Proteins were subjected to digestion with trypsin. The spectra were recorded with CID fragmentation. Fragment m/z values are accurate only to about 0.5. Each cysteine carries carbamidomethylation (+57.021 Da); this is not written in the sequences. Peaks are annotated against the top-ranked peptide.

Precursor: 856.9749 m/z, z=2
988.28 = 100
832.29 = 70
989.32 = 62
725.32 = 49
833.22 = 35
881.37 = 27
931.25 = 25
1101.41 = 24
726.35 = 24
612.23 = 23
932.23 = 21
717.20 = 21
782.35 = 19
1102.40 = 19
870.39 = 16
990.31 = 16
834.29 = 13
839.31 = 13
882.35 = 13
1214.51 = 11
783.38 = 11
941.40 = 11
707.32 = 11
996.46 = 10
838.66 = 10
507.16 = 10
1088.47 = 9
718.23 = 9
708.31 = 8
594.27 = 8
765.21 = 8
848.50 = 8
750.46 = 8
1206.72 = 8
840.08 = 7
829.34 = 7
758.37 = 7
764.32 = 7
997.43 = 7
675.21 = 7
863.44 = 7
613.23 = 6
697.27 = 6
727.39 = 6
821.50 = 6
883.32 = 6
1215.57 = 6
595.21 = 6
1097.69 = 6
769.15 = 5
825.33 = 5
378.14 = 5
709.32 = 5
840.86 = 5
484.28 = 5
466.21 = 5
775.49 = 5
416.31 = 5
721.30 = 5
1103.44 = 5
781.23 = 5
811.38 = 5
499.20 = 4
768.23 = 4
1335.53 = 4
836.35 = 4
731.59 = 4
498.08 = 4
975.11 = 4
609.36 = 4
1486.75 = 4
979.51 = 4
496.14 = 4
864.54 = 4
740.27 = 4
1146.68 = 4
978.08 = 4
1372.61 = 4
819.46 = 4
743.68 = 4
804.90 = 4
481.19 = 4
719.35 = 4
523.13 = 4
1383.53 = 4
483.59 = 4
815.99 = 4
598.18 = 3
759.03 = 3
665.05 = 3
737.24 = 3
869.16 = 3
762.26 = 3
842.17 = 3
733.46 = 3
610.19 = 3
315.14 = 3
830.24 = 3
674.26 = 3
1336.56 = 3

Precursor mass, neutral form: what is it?
The expression (m/z − 1.00728) × 2 evaluates to 1711.935 Da.

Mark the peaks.
m/z 378.14: y4
m/z 481.19: b5-H2O
m/z 499.20: b5
m/z 507.16: y5
m/z 594.27: b6-H2O
m/z 612.23: b6
m/z 613.23: b6 iso1
m/z 697.27: a7
m/z 707.32: b7-H2O
m/z 717.20: y7
m/z 718.23: y7 iso1
m/z 725.32: b7
m/z 726.35: b7 iso1
m/z 764.32: b8-H2O
m/z 782.35: b8
m/z 783.38: b8 iso1
m/z 832.29: y8
m/z 833.22: y8 iso1
m/z 863.44: b9-H2O
m/z 864.54: b9-H2O iso1
m/z 881.37: b9
m/z 882.35: b9 iso1
m/z 931.25: y9
m/z 979.51: b10-NH3
m/z 988.28: y10
m/z 989.32: y10 iso1
m/z 996.46: b10
m/z 997.43: b10 iso1
m/z 1101.41: y11
m/z 1102.40: y11 iso1
m/z 1206.72: b12
m/z 1214.51: y12
m/z 1215.57: y12 iso1
m/z 1335.53: b13
m/z 1336.56: b13 iso1
m/z 1372.61: y14

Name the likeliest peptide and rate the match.
#1 VQISALIGVDPIEGSSK	0.99

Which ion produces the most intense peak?
The signal at m/z 988.28 corresponds to y10, namely the last 10 residues (GVDPIEGSSK), charge 1+.

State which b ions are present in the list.
b5, b6, b7, b8, b9, b10, b12 and b13.